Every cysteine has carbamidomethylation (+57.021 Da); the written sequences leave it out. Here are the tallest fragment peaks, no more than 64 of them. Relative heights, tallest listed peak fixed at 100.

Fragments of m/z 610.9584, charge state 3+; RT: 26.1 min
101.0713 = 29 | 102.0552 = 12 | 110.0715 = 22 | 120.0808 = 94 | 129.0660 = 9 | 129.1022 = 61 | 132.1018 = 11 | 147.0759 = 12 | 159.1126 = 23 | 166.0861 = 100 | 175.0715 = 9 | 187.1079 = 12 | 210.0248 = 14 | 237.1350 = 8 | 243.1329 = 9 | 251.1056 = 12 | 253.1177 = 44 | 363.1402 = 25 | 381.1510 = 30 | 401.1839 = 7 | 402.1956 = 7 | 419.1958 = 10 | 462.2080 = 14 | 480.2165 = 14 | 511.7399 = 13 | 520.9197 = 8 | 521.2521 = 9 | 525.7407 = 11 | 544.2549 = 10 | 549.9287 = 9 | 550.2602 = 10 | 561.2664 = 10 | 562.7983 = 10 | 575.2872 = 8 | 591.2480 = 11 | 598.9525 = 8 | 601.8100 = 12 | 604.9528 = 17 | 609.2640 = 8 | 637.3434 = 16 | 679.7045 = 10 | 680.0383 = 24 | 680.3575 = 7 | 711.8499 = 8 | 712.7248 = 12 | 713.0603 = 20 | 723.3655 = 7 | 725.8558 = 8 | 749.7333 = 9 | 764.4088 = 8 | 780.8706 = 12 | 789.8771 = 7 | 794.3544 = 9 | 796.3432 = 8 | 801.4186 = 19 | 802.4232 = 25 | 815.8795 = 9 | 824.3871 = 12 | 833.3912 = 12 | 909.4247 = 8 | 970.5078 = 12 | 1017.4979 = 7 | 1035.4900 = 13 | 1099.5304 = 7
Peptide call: ENHVEGQKLKQDGDSF (99%)
PTMs: none
Elemental formula: C77H119N23O29
Monoisotopic mass: 1829.8544 Da
Bonds covered: 8 of 15
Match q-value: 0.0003
Precursor neutral mass: 1829.853 Da
Fragment matches:
101.0713 = 29 immonium Q | 102.0552 = 12 a(1) | 110.0715 = 22 immonium H | 120.0808 = 94 immonium F | 129.0660 = 9 none | 129.1022 = 61 none | 132.1018 = 11 none | 147.0759 = 12 none | 159.1126 = 23 none | 166.0861 = 100 y(1) | 175.0715 = 9 none | 187.1079 = 12 none | 210.0248 = 14 none | 237.1350 = 8 int. HV | 243.1329 = 9 none | 251.1056 = 12 none | 253.1177 = 44 y(2) | 363.1402 = 25 b(3)-H2O | 381.1510 = 30 b(3) | 401.1839 = 7 none | 402.1956 = 7 none | 419.1958 = 10 none | 462.2080 = 14 b(4)-H2O | 480.2165 = 14 b(4) | 511.7399 = 13 none | 520.9197 = 8 none | 521.2521 = 9 none | 525.7407 = 11 none | 544.2549 = 10 none | 549.9287 = 9 none | 550.2602 = 10 none | 561.2664 = 10 none | 562.7983 = 10 none | 575.2872 = 8 none | 591.2480 = 11 b(5)-H2O | 598.9525 = 8 none | 601.8100 = 12 none | 604.9528 = 17 p-H2O^3 | 609.2640 = 8 b(5) | 637.3434 = 16 b(11)-H2O^2 | 679.7045 = 10 none | 680.0383 = 24 none | 680.3575 = 7 none | 711.8499 = 8 none | 712.7248 = 12 none | 713.0603 = 20 none | 723.3655 = 7 b(13)-H2O^2 | 725.8558 = 8 y(13)^2 | 749.7333 = 9 none | 764.4088 = 8 none | 780.8706 = 12 b(14)-H2O^2 | 789.8771 = 7 b(14)^2 | 794.3544 = 9 b(7) | 796.3432 = 8 y(7) | 801.4186 = 19 none | 802.4232 = 25 none | 815.8795 = 9 none | 824.3871 = 12 b(15)-H2O^2 | 833.3912 = 12 b(15)^2 | 909.4247 = 8 y(8) | 970.5078 = 12 none | 1017.4979 = 7 b(9)-H2O | 1035.4900 = 13 none | 1099.5304 = 7 none

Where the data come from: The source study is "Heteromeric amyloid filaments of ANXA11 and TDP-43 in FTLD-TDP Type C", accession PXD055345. The biological source of the sample is Homo sapiens. Recorded for this sample: material: prefrontal cortex, sarkosyl-insoluble filament extract; clinical group: FTLD-TDP type C; extract: sarkosyl-insoluble, chymotrypsin digest; fraction: 1. The proteins underwent chymotrypsin digestion. Fragmentation by HCD; spectra measured on Q Exactive Plus.